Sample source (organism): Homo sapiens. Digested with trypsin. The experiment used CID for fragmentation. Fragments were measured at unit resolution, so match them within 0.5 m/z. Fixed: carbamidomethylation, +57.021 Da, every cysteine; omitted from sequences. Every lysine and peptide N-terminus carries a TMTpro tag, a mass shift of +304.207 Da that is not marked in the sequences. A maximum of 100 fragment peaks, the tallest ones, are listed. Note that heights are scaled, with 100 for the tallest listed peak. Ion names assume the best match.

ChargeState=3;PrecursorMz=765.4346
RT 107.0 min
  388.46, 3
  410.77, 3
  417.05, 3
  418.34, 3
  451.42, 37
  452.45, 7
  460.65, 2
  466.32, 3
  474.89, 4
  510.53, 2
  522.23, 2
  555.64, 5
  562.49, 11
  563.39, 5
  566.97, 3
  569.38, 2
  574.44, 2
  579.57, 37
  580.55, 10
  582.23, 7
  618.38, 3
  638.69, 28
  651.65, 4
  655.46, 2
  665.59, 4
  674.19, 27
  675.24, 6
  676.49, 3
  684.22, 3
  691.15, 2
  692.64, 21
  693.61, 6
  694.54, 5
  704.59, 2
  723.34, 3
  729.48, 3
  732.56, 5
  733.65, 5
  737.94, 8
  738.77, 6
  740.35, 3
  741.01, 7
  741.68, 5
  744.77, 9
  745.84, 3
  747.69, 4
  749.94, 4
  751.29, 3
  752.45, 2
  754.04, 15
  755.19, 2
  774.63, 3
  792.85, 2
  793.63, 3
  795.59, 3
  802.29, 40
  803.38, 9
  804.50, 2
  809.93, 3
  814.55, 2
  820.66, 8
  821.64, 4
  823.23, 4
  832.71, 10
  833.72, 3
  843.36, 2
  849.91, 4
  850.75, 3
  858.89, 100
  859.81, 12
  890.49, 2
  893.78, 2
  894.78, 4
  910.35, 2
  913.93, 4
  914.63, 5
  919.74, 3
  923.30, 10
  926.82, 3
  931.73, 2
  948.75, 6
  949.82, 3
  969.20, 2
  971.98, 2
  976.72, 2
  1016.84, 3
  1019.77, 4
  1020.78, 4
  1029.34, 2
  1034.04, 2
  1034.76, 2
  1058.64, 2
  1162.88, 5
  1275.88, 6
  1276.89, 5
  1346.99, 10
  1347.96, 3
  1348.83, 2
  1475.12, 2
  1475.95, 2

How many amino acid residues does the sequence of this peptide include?
It has 15 residues.

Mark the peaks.
451.42: y1 +K; 579.57: y2 +Q; 692.64: y3 +L; 820.66: y4 +Q; 948.75: y5 +Q; 1019.77: y6 +A; 733.65: b4; 832.71: b5 +V; 919.74: b6 +S; 1034.76: b7 +D; 1162.88: b8 +Q; 1275.88: b9 +L; 638.69: b9²⁺; 1346.99: b10 +A; 674.19: b10²⁺; 737.94: b11²⁺ +Q; 802.29: b12²⁺ +Q; 858.89: b13²⁺ +L; 562.49: y2-NH3; 931.73: y5-NH3; 452.45: y1 isotope; 563.39: y2-NH3 isotope; 580.55: y2 isotope; 693.61: y3 isotope; 821.64: y4 isotope; 833.72: b5 isotope; 949.82: y5 isotope; 1276.89: b9 isotope; 1347.96: b10 isotope

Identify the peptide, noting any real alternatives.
{"LAEDVSDQLAQQLQK": "99%"}

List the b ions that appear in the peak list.
b4, b5, b6, b7, b8, b9, b10, b11, b12 and b13.

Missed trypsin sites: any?
Zero missed sites.